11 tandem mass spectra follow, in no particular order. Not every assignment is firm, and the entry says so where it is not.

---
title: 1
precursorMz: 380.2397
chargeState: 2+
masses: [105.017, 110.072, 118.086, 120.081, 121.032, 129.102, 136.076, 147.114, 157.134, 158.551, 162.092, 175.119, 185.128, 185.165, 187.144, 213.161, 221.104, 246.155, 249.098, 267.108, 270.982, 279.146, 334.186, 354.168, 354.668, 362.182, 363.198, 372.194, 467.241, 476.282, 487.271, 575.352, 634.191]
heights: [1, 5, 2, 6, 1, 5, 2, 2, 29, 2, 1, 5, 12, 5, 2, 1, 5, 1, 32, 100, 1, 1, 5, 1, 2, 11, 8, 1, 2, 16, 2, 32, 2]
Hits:
#1 AIVITSR | 65%
Peak identities:
175.119 → y1
363.198 → y3
476.282 → y4
575.352 → y5
185.128 → b2
157.134 → a2

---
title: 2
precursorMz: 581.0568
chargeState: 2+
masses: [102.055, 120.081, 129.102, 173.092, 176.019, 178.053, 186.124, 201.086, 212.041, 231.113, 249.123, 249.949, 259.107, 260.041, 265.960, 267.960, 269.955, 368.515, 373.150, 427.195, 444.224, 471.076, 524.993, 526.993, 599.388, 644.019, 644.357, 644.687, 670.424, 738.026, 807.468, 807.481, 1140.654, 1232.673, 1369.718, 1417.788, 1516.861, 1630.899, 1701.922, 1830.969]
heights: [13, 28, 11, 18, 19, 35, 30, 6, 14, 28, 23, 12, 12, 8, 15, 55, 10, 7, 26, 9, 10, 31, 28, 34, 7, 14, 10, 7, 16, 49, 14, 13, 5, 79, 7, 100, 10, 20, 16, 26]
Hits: no peptide assigned

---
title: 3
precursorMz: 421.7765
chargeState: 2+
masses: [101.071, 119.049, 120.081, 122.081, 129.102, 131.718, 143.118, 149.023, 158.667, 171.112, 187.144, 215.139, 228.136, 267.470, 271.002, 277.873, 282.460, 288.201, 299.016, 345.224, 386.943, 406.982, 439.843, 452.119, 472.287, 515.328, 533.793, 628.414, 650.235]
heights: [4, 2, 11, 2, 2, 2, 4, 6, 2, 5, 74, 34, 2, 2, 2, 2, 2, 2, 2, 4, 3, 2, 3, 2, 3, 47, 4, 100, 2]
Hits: not identified

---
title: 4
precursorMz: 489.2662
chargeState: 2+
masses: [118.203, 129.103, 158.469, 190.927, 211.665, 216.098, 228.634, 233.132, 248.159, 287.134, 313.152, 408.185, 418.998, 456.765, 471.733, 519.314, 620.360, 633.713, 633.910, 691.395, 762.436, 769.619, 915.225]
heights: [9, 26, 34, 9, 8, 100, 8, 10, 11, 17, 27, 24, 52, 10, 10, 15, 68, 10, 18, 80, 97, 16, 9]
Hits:
#1 TNAATALTSK | 90%
Modified residues: none
Elemental formula: C40H72N12O16
Backbone bonds with an ion: 4 of 9
From protein: UvrABC system protein C (uvrC, P0A8G2)
Peak identities:
519.314 → y5
620.360 → y6
691.395 → y7
762.436 → y8
216.098 → b2
287.134 → b3
129.103 → y1-H2O

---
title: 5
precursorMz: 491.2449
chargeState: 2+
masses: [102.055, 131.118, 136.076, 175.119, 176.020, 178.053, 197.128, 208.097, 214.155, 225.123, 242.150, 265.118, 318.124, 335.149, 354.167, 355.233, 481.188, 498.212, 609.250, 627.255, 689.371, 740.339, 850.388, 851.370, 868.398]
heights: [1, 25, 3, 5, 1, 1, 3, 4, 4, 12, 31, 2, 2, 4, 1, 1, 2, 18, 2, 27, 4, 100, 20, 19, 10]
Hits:
#1 YEWVQTR | 35%
Peak identities:
175.119 → y1
689.371 → y5
265.118 → a2
102.055 → immonium E
136.076 → immonium Y

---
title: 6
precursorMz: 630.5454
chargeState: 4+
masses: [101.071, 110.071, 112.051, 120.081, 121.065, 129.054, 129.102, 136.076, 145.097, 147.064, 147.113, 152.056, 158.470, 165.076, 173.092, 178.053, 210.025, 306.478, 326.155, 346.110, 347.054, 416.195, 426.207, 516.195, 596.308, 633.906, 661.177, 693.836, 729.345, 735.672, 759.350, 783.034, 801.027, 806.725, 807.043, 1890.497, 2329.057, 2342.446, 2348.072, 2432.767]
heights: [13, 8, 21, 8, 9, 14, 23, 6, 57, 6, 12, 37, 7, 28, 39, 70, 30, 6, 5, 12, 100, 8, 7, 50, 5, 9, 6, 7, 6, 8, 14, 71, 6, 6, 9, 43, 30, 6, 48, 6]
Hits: unidentified

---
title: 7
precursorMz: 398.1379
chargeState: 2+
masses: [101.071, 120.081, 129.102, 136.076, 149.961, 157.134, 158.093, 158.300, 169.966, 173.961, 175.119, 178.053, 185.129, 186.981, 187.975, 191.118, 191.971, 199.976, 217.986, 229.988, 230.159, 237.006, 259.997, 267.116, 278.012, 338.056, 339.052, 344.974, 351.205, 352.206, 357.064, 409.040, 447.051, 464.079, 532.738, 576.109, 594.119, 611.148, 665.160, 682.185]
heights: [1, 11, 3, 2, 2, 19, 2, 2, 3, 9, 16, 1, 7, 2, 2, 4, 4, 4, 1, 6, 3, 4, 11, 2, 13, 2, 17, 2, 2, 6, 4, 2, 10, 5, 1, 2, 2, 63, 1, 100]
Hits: unidentified

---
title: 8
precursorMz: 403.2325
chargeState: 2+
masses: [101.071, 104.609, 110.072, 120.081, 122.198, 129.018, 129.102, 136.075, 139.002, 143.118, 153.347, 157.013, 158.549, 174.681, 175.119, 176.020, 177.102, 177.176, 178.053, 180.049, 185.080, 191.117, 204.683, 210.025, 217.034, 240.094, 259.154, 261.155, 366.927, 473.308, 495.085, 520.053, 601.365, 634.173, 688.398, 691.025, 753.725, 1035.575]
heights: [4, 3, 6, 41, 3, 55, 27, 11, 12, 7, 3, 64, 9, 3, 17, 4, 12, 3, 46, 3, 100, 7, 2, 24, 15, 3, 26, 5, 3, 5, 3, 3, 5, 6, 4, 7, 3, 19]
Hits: unknown

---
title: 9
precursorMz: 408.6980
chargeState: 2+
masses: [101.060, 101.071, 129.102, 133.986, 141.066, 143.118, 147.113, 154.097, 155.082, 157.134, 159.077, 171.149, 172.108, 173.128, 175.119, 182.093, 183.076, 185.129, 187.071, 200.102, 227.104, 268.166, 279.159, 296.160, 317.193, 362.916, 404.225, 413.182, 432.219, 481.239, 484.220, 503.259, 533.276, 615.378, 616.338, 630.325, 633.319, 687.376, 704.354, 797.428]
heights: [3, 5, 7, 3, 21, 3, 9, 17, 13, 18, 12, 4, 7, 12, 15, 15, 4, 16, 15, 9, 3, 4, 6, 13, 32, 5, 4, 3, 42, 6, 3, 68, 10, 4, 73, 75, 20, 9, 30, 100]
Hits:
#1 ADPEWAK | 50%
Peak identities:
147.113 → y1
404.225 → y3
533.276 → y4
630.325 → y5
187.071 → b2
129.102 → y1-H2O
159.077 → a2

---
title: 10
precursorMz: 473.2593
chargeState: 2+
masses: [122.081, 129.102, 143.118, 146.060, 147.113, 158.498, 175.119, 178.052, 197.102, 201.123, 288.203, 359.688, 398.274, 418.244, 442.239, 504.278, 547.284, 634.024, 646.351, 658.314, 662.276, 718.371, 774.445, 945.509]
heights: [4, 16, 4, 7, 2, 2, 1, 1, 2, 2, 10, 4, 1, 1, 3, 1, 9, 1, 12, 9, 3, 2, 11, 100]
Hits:
#1 GRLDSELR | 65%
Peak identities:
175.119 → y1
288.203 → y2
504.278 → y4
442.239 → b4
658.314 → b6
197.102 → b2-NH3
945.509 → precursor

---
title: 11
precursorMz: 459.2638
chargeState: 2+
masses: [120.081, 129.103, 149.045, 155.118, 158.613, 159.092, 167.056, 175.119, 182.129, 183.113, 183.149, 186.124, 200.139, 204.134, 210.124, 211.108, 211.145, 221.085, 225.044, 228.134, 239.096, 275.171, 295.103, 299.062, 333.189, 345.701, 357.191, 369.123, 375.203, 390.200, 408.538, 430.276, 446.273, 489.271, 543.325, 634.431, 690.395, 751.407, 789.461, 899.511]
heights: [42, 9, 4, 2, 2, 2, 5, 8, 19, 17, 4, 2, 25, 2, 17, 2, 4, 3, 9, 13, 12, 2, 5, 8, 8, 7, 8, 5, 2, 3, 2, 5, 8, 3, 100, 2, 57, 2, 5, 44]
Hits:
#1 QVFPLTGR | 95%
Modified residues: none
Elemental formula: C42H68N12O11
Backbone bonds with an ion: 6 of 7
From protein: 2-octaprenylphenol hydroxylase (ubiI, P25535)
Peak identities:
175.119 → y1
333.189 → y3
446.273 → y4
543.325 → y5
690.395 → y6
345.701 → y6(2+)
789.461 → y7
228.134 → b2
375.203 → b3
210.124 → b2-H2O
211.108 → b2-NH3
357.191 → b3-H2O
200.139 → a2
183.149 → internal-PL-CO
211.145 → internal-PL
120.081 → immonium F

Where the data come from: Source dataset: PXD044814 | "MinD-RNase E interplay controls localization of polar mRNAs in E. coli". The sample comes from Escherichia coli. The study asks which proteins localize E. coli mRNAs to the cell poles. Polar transcripts tagged with MS2 binding sites, or an untagged binding-site control, were expressed in a minicell-producing strain. Proteins bound to MS2-GFP were pulled down from purified minicells with anti-GFP and identified by LC-MS/MS. The proteins were cleaved with trypsin. Run on Q Exactive Plus. Processing: isotope clusters collapsed and converted to charge 1; other peaks left as measured.